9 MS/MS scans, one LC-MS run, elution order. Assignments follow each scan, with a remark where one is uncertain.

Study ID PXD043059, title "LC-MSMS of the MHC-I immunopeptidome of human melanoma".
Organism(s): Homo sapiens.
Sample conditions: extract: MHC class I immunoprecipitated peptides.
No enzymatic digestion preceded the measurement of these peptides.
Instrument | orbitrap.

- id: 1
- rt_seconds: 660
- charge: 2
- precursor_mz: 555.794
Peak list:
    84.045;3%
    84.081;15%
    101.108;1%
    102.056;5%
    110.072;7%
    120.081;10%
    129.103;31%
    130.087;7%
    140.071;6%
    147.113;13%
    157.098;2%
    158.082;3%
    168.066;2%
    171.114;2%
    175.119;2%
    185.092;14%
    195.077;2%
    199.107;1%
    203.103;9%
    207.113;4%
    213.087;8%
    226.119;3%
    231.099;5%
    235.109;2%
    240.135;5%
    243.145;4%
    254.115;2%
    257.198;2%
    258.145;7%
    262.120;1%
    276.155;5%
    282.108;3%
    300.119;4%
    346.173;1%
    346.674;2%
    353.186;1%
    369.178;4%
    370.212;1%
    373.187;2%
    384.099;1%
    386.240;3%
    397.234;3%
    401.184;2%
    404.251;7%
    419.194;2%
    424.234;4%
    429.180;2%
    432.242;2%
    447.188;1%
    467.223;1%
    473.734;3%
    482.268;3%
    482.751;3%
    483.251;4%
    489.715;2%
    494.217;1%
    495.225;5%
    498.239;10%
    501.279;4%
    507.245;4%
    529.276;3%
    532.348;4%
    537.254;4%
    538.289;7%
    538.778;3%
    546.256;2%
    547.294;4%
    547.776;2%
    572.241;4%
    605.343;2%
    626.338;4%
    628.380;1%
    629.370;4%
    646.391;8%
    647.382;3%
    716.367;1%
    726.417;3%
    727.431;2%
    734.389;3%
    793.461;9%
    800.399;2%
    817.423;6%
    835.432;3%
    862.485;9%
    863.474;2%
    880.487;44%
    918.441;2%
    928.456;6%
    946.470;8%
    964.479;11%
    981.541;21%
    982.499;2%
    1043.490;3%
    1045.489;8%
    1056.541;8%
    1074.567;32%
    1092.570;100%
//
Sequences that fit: {"ETSFNKKEK": "99%"}
Modifications: none; Calculated mass: 1109.5717 Da; Stretches of unproven order: none
Assignments: y1 +K 147.11, y2 +E 276.16, y3 +K 404.25, y4 +K 532.35, y5 +N 646.39, y6 +F 793.46, y6++ 397.23, y7 +S 880.49, y8 +T 981.54, b2 +ET 231.10, b7 835.43, b8 +E 964.48, y1-H2O 129.10, y1-NH3 130.09, y2-H2O 258.15, y3-H2O 386.24, y5-H2O 628.38, y5-NH3 629.37, y7-H2O 862.49, y7-NH3 863.47, y8-H2O++ 482.27, b2-H2O 213.09, b3-H2O 300.12, b4-H2O 447.19, b7-H2O 817.42, b8-H2O 946.47, b8-H2O++ 473.73, a1 102.06, a2 203.10, imm. E-H2O 84.05, imm. K-NH3 84.08, imm. K 101.11, imm. F 120.08

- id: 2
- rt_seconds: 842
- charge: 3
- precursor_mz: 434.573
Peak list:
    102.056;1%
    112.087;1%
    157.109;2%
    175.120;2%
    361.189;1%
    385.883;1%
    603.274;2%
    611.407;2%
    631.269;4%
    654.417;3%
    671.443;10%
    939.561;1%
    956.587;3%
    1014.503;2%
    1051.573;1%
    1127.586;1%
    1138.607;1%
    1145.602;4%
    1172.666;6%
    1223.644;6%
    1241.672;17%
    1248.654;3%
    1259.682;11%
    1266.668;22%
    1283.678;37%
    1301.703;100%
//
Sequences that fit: {"ESEREARRLR": "90%"}
Modifications: none; Calculated mass: 1300.6960 Da; Stretches of unproven order: S2-E3, R4-E5, A6-R8
Assignments: y1 +R 175.12, y5 671.44, y7 +RE 956.59, y9 +SE 1172.67, b5 631.27, b8 +ARR 1014.50, b9 +L 1127.59, y1-H2O 157.11, y5-NH3 654.42, y7-NH3 939.56, a1 102.06, a5 603.27, precursor 1301.70, imm. R-NH3 112.09

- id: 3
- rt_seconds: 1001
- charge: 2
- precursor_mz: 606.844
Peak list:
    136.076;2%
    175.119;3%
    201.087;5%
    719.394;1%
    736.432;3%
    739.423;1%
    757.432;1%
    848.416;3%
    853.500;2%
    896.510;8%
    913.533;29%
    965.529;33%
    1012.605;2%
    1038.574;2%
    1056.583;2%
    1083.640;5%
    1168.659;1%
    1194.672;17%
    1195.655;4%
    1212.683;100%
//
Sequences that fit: {"EAVPGAKGATRR": "90%"}
Modifications: none; Calculated mass: 1211.6735 Da; Stretches of unproven order: P4-R11
Assignments: y1 +R 175.12, y9 913.53, y10 +V 1012.61, y11 +A 1083.64, b2 +EA 201.09, b11 1038.57, y9-NH3 896.51, precursor 1212.68

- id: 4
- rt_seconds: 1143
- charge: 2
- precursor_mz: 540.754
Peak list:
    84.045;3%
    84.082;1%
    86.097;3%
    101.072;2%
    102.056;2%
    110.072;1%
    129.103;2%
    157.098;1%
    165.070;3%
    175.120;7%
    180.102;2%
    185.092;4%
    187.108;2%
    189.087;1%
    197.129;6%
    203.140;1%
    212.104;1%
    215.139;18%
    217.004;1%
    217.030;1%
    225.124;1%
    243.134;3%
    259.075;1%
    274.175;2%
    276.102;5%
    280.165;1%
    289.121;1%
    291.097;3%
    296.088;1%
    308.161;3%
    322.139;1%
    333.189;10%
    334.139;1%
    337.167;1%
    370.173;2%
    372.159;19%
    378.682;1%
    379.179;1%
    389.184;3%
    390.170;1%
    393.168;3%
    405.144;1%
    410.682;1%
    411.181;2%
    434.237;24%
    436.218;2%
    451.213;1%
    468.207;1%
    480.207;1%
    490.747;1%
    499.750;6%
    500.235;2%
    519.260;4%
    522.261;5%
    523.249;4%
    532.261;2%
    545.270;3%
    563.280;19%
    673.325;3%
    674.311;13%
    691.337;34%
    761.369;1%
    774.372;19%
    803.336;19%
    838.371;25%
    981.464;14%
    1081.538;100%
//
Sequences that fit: {"EIM(ox)QETGTR": "99%"}
Modifications: oxidation on M3; Calculated mass: 1079.4917 Da; Stretches of unproven order: E1-I2, G7-T8
Assignments: y1 +R 175.12, y3 +GT 333.19, y4 +T 434.24, y5 +E 563.28, y6 +Q 691.34, y7 +M(ox) 838.37, b2 +EI 243.13, b3 +M(ox) 390.17, y5-H2O 545.27, y6-H2O 673.33, y6-NH3 674.31, y6-H2O++ 337.17, y7-CH4SO 774.37, y7-H2O++ 410.68, y7-NH3++ 411.18, b2-H2O 225.12, b3-H2O 372.16, a1 102.06, a2 215.14, int(M(ox)Q) 276.10, int(IM(ox)Q) 389.18, int(M(ox)QE) 405.14, imm. E-H2O 84.05, imm. L/I 86.10, imm. Q 101.07

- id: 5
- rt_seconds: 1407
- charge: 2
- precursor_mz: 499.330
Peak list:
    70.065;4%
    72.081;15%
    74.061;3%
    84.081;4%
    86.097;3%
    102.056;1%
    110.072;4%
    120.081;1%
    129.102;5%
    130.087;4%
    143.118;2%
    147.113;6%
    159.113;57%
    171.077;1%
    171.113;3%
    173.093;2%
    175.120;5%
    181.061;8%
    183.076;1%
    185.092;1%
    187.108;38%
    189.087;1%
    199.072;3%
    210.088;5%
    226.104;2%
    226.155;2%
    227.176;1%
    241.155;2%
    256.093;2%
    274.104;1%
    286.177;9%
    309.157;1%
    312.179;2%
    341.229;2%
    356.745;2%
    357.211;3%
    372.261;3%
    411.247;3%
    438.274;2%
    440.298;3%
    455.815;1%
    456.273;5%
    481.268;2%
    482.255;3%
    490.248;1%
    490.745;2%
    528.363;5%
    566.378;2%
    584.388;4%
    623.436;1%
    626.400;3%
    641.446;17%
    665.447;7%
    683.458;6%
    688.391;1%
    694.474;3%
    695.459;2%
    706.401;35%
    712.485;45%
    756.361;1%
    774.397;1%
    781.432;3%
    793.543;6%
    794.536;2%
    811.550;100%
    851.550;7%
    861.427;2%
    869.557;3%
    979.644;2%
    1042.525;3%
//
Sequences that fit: {"SVVAIRPKK": "99%"}
Modifications: none; Calculated mass: 996.6444 Da; Stretches of unproven order: P7-K8
Assignments: y1 +K 147.11, y3 +PK 372.26, y4 +R 528.36, y5 +I 641.45, y6 +A 712.49, y6++ 356.75, y7 +V 811.55, y8++ +V 455.82, b2 +SV 187.11, b3 +V 286.18, b4 +A 357.21, b6 +IR 626.40, b8 +PK 851.55, y1-H2O 129.10, y1-NH3 130.09, y6-NH3 695.46, a2 159.11, int(VA-CO) 143.12, int(VA) 171.11, int(PK) 226.16, int(AIR) 341.23, int(VAIR) 440.30, imm. P 70.07, imm. V 72.08, imm. K-NH3 84.08, imm. L/I 86.10

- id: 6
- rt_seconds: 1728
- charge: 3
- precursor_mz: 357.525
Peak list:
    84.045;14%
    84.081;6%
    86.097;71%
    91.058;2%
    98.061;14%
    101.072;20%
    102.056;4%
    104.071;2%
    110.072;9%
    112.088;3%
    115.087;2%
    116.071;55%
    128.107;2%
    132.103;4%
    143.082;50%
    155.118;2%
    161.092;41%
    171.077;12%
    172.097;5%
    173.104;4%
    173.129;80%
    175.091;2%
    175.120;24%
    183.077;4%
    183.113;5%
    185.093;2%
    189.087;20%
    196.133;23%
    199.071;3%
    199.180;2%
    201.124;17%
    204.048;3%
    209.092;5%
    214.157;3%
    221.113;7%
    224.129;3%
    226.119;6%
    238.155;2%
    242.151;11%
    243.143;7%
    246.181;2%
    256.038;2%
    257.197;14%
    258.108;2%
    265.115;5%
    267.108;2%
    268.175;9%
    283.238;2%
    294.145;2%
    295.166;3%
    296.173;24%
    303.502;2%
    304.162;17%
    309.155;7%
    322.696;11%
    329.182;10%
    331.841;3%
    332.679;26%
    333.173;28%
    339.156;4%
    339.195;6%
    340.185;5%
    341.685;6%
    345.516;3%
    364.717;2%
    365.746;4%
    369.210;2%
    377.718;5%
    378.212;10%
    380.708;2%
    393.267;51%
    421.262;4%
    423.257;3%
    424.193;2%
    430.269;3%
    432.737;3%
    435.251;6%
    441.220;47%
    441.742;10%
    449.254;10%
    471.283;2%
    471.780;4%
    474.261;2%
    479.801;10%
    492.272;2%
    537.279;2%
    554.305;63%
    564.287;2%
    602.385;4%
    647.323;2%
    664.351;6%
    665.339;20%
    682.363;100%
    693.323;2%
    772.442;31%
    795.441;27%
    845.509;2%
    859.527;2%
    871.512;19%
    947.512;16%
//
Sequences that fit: {"STSIQIHER": "85%", "STSLQIHER": "15%"}
Leucine and isoleucine cannot be told apart here.
Modifications: none; Calculated mass: 1069.5516 Da; Stretches of unproven order: none
Assignments for the leading candidate: y1 +R 175.12, y2 +E 304.16, y3 +H 441.22, y3++ 221.11, y4 +I 554.31, y5 +Q 682.36, y5++ 341.69, y6 +I 795.44, y7++ +S 441.74, y8++ +T 492.27, b2 +ST 189.09, y3-NH3 424.19, y4-NH3 537.28, y5-H2O 664.35, y5-NH3 665.34, y5-H2O++ 332.68, y5-NH3++ 333.17, y7-H2O++ 432.74, b2-H2O 171.08, b3-H2O 258.11, a2 161.09, int(SI-CO) 173.13, int(SI-H2O) 183.11, int(SI) 201.12, int(IQ-CO) 214.16, int(IQ) 242.15, int(HE) 267.11, int(SIQ) 329.18, imm. E-H2O 84.05, imm. L/I 86.10, imm. Q 101.07, imm. E 102.06, imm. H 110.07, imm. R-NH3 112.09

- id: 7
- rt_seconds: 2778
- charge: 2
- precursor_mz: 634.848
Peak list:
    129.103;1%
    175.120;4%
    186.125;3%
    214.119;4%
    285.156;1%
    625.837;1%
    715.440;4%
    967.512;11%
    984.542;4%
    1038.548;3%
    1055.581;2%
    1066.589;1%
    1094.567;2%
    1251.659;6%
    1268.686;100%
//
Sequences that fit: {"NVAPGDRVWVR": "90%"}
Modifications: none; Calculated mass: 1267.6786 Da; Stretches of unproven order: N1-V2, P4-D6, R7-V10
Assignments: y1 +R 175.12, y5 715.44, y8 +PGD 984.54, y9 +A 1055.58, b2 +NV 214.12, b3 +A 285.16, y8-NH3 967.51, y9-NH3 1038.55, a2 186.13, precursor-H2O++ 625.84, precursor 1268.69

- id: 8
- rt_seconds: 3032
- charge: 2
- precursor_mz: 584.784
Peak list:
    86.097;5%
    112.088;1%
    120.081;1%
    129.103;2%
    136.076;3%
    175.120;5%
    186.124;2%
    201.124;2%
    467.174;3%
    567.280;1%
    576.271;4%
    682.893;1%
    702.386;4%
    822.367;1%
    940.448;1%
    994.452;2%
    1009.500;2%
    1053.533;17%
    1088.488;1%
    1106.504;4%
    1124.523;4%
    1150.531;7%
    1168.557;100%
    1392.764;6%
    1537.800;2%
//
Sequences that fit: {"EVYNEYVPR": "55%"}
Assignments: y1 +R 175.12, y7 940.45, b8 994.45, a2 201.12, precursor-NH3++ 576.27, precursor 1168.56, imm. R-NH3 112.09, imm. Y 136.08

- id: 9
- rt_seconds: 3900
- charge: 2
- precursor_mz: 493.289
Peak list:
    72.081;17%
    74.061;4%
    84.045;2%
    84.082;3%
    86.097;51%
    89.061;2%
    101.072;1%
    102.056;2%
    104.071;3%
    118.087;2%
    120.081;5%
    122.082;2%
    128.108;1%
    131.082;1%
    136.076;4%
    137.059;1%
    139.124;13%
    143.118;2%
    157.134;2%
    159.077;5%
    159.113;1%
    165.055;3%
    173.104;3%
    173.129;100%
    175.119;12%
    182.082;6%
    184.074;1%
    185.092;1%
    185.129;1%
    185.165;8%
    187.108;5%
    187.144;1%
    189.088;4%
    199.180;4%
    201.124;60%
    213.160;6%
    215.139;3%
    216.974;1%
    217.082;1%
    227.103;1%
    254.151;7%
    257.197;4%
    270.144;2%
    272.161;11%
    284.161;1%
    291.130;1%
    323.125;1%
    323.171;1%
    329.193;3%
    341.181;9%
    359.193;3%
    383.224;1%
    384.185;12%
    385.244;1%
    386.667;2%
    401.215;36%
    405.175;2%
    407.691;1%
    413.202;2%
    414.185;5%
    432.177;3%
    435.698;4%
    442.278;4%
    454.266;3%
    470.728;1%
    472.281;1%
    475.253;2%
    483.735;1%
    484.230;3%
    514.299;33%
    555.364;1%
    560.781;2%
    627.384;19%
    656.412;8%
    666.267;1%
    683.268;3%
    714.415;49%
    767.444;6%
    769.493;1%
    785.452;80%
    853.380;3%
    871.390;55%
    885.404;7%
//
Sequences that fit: {"SLASIIPER": "98%"}
Modifications: none; Calculated mass: 984.5604 Da; Stretches of unproven order: S1-L2, P7-E8
Assignments: y1 +R 175.12, y3 +PE 401.22, y4 +I 514.30, y5 +I 627.38, y6 +S 714.42, y7 +A 785.45, b2 +SL 201.12, b3 +A 272.16, b4 +S 359.19, b5 +I 472.28, y3-NH3 384.19, y7-H2O 767.44, b3-H2O 254.15, b4-H2O 341.18, b5-H2O 454.27, a2 173.13, int(AS-CO) 131.08, int(LA-CO) 157.13, int(AS) 159.08, int(LA) 185.13, int(PE) 227.10, int(LASI) 385.24, imm. E-H2O 84.05, imm. L/I 86.10, imm. E 102.06